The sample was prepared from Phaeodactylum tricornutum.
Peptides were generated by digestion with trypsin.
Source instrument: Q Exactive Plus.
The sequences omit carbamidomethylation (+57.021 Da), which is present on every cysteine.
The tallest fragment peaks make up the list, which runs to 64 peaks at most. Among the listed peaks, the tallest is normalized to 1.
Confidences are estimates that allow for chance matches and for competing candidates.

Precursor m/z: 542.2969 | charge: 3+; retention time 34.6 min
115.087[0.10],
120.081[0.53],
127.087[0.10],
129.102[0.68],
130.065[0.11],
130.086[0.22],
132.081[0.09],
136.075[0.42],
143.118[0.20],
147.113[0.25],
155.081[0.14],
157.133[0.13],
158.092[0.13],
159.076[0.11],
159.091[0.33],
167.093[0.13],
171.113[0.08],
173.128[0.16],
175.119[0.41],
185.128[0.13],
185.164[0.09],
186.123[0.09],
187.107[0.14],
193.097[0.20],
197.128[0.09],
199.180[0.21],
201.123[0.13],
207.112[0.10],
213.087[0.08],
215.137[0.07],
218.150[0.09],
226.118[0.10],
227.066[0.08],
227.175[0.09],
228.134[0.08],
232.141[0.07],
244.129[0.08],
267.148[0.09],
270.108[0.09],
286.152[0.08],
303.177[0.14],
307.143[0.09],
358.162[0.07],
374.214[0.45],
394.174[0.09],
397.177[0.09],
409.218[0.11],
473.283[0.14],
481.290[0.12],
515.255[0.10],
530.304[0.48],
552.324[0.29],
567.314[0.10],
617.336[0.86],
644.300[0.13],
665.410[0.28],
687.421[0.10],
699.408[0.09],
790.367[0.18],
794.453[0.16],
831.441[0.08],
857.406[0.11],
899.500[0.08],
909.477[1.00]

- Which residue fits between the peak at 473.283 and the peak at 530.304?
  gap=57.021; residue=glycine (G); residue mass=57.021

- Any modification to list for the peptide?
  Nope.

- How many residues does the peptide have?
  Number of residues: 16.

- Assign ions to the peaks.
  175.119 y1, 232.141 y2, 303.177 y3, 374.214 y4, 473.283 y5, 530.304 y6, 617.336 y7, 481.290 b4, 552.324 b5, 665.410 b6, 794.453 b7, 909.477 b8, 158.092 y1-17, 286.152 y3-17, 226.118 int(VSG-18), 228.134 int(GVA), 244.129 int(VSG), 358.162 int(LED)

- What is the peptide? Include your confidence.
  RPQVALEDVSGVAAGR, probability 99%

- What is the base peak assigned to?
  The peak at m/z 909.477 is assigned to b8, which represents the first 8 residues (RPQVALED), charge 1+.

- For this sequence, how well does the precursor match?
  That is an error of -0.2 ppm, since the calculated m/z is 542.2970.

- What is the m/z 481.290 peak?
  mz=481.290; ion=b4; description=the first 4 residues (RPQV), charge 1+